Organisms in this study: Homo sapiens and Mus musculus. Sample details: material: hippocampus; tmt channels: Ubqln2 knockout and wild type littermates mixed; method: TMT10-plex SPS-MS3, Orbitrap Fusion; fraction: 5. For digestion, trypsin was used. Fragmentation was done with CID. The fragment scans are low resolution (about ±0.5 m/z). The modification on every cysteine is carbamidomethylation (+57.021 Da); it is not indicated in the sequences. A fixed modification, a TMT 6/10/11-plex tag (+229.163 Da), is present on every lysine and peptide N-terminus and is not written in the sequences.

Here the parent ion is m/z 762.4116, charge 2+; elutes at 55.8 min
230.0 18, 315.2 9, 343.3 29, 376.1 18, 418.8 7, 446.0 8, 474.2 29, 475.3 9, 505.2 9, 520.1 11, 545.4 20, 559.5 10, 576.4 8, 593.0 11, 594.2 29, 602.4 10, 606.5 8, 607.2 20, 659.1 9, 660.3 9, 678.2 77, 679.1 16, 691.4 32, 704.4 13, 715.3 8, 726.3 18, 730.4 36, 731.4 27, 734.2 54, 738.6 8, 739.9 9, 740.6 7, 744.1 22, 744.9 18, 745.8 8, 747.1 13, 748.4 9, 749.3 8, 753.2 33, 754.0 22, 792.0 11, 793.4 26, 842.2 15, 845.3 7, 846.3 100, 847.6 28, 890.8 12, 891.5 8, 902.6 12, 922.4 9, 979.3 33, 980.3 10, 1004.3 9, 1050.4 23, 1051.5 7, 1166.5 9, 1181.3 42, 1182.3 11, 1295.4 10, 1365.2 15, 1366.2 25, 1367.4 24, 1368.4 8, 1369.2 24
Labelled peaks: {"376.1": "y(1) +K", "520.1": "y(3) +GS", "607.2": "y(4) +S", "678.2": "y(5) +A", "793.4": "y(6) +D", "922.4": "y(7) +E", "979.3": "y(8) +G", "1050.4": "y(9) +A", "1181.3": "y(10) +M", "343.3": "b(1) +L", "474.2": "b(2) +M", "545.4": "b(3) +A", "602.4": "b(4) +G", "846.3": "b(6) +ED", "1004.3": "b(8) +AS", "660.3": "y(5)-H2O", "315.2": "a(1)", "753.2": "parent-H2O++", "475.3": "b(2) M+1", "679.1": "y(5) M+1", "980.3": "y(8) M+1", "1051.5": "y(9) M+1", "1182.3": "y(10) M+1"}
Possible sequences:
1. LMAGEDASGSK, 0.99
Calculated mass: 1522.8067 Da
Bonds covered: 9 of 10
Protein match: Zinc finger FYVE domain-containing protein 21 (Zfyve21, Q8VCM3)
Location: 201-211
Taxon: Mus musculus
Stretches of unproven order: G9-S10